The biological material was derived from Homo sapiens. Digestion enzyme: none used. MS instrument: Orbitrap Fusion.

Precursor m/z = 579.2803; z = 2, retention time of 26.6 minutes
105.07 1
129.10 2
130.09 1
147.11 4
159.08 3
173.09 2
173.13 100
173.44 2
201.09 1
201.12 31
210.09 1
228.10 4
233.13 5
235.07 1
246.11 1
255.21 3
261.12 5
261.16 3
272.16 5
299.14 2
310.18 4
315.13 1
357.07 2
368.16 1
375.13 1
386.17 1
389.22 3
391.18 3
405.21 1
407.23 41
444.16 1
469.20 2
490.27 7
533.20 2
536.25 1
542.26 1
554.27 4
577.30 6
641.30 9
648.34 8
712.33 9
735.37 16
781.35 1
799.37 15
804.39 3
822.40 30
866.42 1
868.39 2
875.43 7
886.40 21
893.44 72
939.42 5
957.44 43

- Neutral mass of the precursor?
  1156.546 Da, found by subtracting 1.00728 from the m/z and multiplying the difference by 2.

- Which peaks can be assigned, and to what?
  y1-H2O 129.10
y1-NH3 130.09
y1 147.11
AS internal 159.08
a2 173.13
b2 201.12
ASS-H2O internal 228.10
PY-CO internal 233.13
SM(ox) internal 235.07
ASS internal 246.11
PY internal 261.12
b3 272.16
y2 310.18
y3-H2O 389.22
y7-H2O++ 391.18
y3 407.23
y4-CH4SO 490.27
y4-H2O 536.25
y4 554.27
y5-CH4SO 577.30
y5 641.30
y6-CH4SO 648.34
y6 712.33
y7-CH4SO 735.37
y7-H2O 781.35
y7 799.37
y8-CH4SO 822.40
y8-H2O 868.39
y8 886.40
y9-CH4SO 893.44
y9-H2O 939.42
y9 957.44

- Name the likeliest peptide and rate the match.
  SIASSASM(ox)PYK
Conf.: 99%